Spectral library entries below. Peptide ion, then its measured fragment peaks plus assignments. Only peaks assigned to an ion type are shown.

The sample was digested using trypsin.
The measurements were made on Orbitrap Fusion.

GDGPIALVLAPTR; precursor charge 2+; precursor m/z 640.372
127.086; 3.6 "int. GP-CO",
155.081; 14.9 "int. GP",
173.055; 1.7 "b2",
175.119; 14.0 "y1",
183.149; 20.9 "int. PI-CO",
185.128; 2.8 "int. IA",
199.108; 1.8 "int. PT",
211.144; 2.4 "int. PI",
213.159; 3.1 "int. LV",
230.077; 3.0 "b3",
268.166; 6.9 "int. GPI",
282.180; 6.9 "int. PIA",
284.196; 6.0 "int. ALV",
309.119; 3.0 "b4-H2O",
327.130; 6.4 "b4",
339.202; 6.2 "int. GPIA",
356.192; 26.3 "y3-NH3",
373.218; 23.4 "y3",
397.281; 1.8 "int. IALV",
412.219; 3.8 "a5",
422.205; 3.0 "b5-H2O",
427.229; 9.2 "y4-NH3",
440.215; 2.7 "b5",
444.255; 35.3 "y4",
483.256; 2.8 "a6",
493.240; 6.2 "b6-H2O",
511.251; 3.3 "b6",
557.339; 57.2 "y5",
656.408; 59.9 "y6",
769.492; 100.0 "y7",
840.529; 91.7 "y8",
953.611; 12.4 "y9",
1050.662; 2.4 "y10"
Confidence: 99%

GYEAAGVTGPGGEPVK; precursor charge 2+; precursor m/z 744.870
129.102; 30.1 "y1-H2O",
136.076; 50.2 "imm. Y",
147.113; 14.9 "y1",
169.133; 9.0 "int. PV-CO",
183.076; 4.8 "int. EA-H2O",
193.097; 100.0 "a2",
197.128; 7.5 "int. PV",
200.103; 7.0 "int. AAG",
201.087; 7.6 "int. EA",
221.092; 63.3 "b2",
293.113; 7.8 "int. YE",
313.150; 3.2 "int. TGPG",
325.223; 5.5 "y3-H2O",
329.145; 3.2 "int. EAAG",
341.145; 17.7 "int. PGGE",
343.233; 67.6 "y3",
350.134; 27.9 "b3",
364.150; 7.6 "int. YEA",
421.172; 13.8 "b4",
454.264; 7.9 "y4-H2O",
529.297; 9.6 "y5",
549.230; 5.1 "b6",
683.371; 40.4 "y7",
722.383; 5.6 "y8-H2O",
740.393; 65.3 "y8",
823.427; 7.9 "y9-H2O",
841.440; 98.1 "y9",
940.506; 16.1 "y10",
997.530; 70.4 "y11",
1068.566; 30.1 "y12",
1139.605; 19.7 "y13"
Confidence: 99%

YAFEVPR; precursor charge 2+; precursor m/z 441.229
120.081; 32.9 "imm. F",
136.076; 100.0 "imm. Y",
158.091; 2.1 "y1-NH3",
169.133; 6.1 "int. VP-CO",
175.119; 14.2 "y1",
197.129; 2.4 "int. VP",
207.113; 53.3 "a2",
235.107; 12.5 "b2",
249.123; 7.8 "int. FE-CO",
255.145; 26.9 "y2-NH3",
272.172; 19.9 "y2",
277.118; 12.5 "int. FE",
324.179; 2.3 "y5++",
348.156; 2.7 "int. AFE",
354.215; 2.1 "y3-NH3",
371.240; 33.6 "y3",
482.272; 4.0 "y4-H2O",
500.282; 25.9 "y4",
647.351; 69.8 "y5",
718.388; 46.5 "y6"
Confidence: 99%